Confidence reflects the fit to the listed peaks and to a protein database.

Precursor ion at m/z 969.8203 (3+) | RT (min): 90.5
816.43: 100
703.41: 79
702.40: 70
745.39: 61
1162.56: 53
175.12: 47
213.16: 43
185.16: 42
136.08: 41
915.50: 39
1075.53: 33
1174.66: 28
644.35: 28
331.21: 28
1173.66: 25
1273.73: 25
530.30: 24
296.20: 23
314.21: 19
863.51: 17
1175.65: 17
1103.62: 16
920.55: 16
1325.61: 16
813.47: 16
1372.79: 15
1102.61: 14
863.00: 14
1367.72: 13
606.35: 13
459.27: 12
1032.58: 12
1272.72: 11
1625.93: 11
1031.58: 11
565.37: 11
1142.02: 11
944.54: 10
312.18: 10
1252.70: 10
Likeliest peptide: VLTLSLGHVGFQDAGSYSC(+57.02)VATNAQGVR (confidence 0.99)
Mods: carbamidomethylation on C19 | Chemical formula: C125H199N37O41S | Calculated monoisotopic mass: 2906.4345 Da | Mass error: +1.6 ppm | Share of listed intensity explained: 60% | Bond coverage: 16 of 27 | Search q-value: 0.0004 | Source protein: Macrophage colony-stimulating factor 1 receptor (CSF1R, A0A9L0S2G1) | Location: 260-287 | Order not fixed by the main ion series: V1-L2, L4-V9, G10-Q12, A14-S16, G26-V27
Ions assigned:
175.12 → y1
331.21 → y3
459.27 → y4
530.30 → y5
644.35 → y6
745.39 → y7
816.43 → y8
915.50 → y9
1075.53 → y10
1162.56 → y11
1325.61 → y12
213.16 → b2
314.21 → b3
920.55 → b9
1252.70 → b12
1367.72 → b13
296.20 → b3-H2O
185.16 → a2
136.08 → Y immonium

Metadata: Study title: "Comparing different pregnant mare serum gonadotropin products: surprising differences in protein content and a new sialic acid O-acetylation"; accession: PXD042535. Organism(s): Equus caballus. Recorded for this sample: material: pregnant mare serum gonadotropin product; product: company D. Digest: trypsin. Acquisition instrument: Q Exactive.